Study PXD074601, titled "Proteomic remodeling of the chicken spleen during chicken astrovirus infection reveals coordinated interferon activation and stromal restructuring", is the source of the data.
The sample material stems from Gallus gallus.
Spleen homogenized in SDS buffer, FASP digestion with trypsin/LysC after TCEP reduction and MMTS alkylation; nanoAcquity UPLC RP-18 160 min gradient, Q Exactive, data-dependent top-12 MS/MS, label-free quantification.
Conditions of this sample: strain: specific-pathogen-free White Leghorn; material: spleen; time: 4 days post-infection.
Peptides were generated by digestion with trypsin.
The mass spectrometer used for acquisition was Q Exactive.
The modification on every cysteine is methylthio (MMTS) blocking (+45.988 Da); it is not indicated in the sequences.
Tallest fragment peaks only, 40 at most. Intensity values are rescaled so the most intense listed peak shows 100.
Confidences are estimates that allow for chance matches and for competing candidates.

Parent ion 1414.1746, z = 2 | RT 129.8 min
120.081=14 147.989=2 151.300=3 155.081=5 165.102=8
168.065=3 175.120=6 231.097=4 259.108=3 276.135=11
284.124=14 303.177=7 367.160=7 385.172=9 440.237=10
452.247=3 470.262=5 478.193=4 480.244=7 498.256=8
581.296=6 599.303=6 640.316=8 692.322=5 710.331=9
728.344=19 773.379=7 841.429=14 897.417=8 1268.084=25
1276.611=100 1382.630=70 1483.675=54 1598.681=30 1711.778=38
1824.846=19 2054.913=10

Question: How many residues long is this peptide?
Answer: 25 amino acid residues.

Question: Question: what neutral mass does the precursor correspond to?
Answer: First m/z − 1.00728, then × 2: 2826.335 Da.

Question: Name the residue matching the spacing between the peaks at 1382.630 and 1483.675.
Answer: Gap 101.045: threonine (T), residue mass 101.048.

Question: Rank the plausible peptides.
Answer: FQPGETLTEILDTPATSEQEAEHQR (confidence 0.99)

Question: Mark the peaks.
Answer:
  120.081 imm. F
  155.081 internal-PG
  175.120 y1
  231.097 internal-ET
  259.108 b2-NH3
  276.135 b2
  284.124 internal-PGE
  303.177 y2
  385.172 internal-PGET
  440.237 y3
  498.256 internal-PGETL
  599.303 internal-PGETLT
  640.316 y5
  773.379 b7
  897.417 y7
  1268.084 y23-NH3++
  1276.611 y23++
  1382.630 y12
  1483.675 y13
  1711.778 y15

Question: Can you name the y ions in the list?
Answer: y1, y2, y3, y5, y7, y12, y13, y15 and y23.

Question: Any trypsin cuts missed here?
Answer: Missed sites: 0.

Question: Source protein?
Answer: IQ motif containing GTPase activating protein 3 (IQGAP1, A0A8V0WZC4), residues 1430 to 1454.

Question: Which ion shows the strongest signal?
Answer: The peak at m/z 1276.611 belongs to y23++, i.e. the last 23 residues (PGETLTEILDTPATSEQEAEHQR), charge 2+.